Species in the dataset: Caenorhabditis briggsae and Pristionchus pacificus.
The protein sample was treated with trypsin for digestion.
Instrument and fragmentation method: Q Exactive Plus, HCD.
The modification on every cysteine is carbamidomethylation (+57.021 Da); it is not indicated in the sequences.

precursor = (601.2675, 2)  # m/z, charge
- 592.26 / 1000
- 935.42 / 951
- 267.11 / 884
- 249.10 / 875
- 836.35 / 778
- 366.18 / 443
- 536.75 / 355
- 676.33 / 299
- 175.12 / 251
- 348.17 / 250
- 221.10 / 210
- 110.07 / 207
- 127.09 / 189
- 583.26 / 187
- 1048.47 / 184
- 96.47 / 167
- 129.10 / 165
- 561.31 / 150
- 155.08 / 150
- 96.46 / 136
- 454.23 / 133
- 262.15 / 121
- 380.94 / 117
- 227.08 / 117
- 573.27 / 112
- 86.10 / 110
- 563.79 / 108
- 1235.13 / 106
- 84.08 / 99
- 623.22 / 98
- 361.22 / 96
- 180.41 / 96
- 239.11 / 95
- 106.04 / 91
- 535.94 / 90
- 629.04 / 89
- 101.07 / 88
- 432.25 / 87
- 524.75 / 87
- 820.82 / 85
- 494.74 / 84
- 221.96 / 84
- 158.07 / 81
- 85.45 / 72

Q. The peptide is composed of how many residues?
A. Its length is 10 residues.

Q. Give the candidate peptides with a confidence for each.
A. {"EHVCDEAVSR": "99%"}

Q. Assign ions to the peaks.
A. 175.12 (y1 +R) | 262.15 (y2 +S) | 361.22 (y3 +V) | 432.25 (y4 +A) | 561.31 (y5 +E) | 676.33 (y6 +D) | 836.35 (y7 +C) | 935.42 (y8 +V) | 536.75 (y9++ +H) | 267.11 (b2 +EH) | 366.18 (b3 +V) | 249.10 (b2-H2O) | 348.17 (b3-H2O) | 623.22 (b5-H2O) | 239.11 (a2) | 592.26 (p-H2O++) | 110.07 (immonium H)

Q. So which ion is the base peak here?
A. That peak, m/z 592.26, is p-H2O++: the whole peptide after loss of water.